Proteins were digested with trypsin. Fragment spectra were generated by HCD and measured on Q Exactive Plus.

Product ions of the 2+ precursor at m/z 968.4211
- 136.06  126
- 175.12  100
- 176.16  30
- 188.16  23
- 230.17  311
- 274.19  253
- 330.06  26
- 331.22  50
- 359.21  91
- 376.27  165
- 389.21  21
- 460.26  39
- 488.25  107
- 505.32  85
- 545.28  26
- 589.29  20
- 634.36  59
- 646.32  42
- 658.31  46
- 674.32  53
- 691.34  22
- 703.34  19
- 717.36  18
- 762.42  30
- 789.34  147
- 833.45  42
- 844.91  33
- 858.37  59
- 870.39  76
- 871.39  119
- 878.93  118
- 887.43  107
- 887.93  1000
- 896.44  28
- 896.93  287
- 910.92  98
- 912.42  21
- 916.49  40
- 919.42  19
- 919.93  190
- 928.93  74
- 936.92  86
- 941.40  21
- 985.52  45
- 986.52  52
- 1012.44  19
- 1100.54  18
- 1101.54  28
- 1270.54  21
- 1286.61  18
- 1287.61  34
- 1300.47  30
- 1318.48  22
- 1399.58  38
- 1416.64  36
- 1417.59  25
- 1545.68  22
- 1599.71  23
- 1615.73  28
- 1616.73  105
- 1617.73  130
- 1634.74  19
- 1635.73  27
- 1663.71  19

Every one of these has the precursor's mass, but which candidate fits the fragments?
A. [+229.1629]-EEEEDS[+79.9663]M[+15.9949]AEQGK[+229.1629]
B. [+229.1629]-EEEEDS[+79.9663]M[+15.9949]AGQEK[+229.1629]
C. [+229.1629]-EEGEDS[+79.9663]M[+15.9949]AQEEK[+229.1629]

(C)
How many b and y ions match? 3 for A, 4 for B and 10 for C.

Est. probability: 99%
Peak assignments: 230.17 cleaved tag, 376.27 y(1), 789.34 b(5), 488.25 b(2), 359.21 b(1), 505.32 y(2), 858.37 b(6)-H3PO4, 634.36 y(3), 674.32 b(4), 331.22 a(1), 646.32 a(4), 833.45 y(5), 916.49 y(6)-CH4SO, 460.26 a(2), 762.42 y(4), 545.28 b(3), 919.42 p-H3PO4^2+